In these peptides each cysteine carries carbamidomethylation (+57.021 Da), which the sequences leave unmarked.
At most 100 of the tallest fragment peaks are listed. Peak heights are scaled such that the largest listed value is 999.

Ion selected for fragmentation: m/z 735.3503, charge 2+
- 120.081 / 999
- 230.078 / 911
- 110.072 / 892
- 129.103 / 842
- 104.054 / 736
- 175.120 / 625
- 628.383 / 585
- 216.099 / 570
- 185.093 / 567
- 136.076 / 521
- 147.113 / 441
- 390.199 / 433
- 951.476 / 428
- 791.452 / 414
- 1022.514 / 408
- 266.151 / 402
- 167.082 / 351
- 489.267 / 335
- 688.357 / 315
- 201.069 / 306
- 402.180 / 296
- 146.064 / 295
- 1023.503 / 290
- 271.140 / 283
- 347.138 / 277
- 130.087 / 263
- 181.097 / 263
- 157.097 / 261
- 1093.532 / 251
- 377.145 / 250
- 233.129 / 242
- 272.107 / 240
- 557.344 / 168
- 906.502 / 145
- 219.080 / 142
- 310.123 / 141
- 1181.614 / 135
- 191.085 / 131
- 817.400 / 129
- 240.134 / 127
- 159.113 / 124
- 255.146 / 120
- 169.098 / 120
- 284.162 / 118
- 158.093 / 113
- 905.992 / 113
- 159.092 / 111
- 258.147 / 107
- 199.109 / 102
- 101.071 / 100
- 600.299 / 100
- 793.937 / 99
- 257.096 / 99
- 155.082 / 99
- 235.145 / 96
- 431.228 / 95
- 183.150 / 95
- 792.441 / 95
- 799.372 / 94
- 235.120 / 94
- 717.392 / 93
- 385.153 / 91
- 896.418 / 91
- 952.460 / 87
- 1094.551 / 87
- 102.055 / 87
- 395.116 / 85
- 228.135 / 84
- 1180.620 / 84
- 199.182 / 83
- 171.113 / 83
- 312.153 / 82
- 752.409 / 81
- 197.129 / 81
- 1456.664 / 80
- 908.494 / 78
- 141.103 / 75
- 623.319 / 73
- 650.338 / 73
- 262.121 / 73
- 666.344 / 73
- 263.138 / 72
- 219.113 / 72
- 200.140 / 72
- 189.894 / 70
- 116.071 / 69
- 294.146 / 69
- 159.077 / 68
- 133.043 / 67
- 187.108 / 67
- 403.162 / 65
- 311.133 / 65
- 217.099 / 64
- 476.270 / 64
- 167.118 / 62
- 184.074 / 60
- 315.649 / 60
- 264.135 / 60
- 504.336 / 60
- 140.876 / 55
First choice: DNFAACYPTIAAR (90%)
Molecular formula: C64H96N18O20S | Calculated mass: 1468.6769 Da | Precursor error: +6.2 ppm | Intensity explained: 26% | Bonds covered: 7 of 12 | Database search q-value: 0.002 | From protein: Nnf1-domain-containing protein (NCU07571, U9W5A0) | Position in protein: 146-158 | Taxon: Neurospora crassa
Peak labels: 120.081 (immonium F) | 133.043 (immonium C(cam)) | 136.076 (immonium Y) | 158.093 (y1-NH3) | 175.120 (y1) | 230.078 (b2) | 377.145 (b3) | 628.383 (y6) | 791.452 (y7) | 951.476 (y8) | 1022.514 (y9)

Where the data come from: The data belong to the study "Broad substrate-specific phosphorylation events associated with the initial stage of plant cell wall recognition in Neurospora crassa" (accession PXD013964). Material from Neurospora crassa was analysed. Experimental condition: strain: FGSC 2489; genotype: wild type; medium: Vogel's salts, pre-grown on 2% sucrose; treatment: D-xylose; dose: 2 mM; time: 2 minute. The sample was digested using trypsin. Note that the instrument was Q Exactive.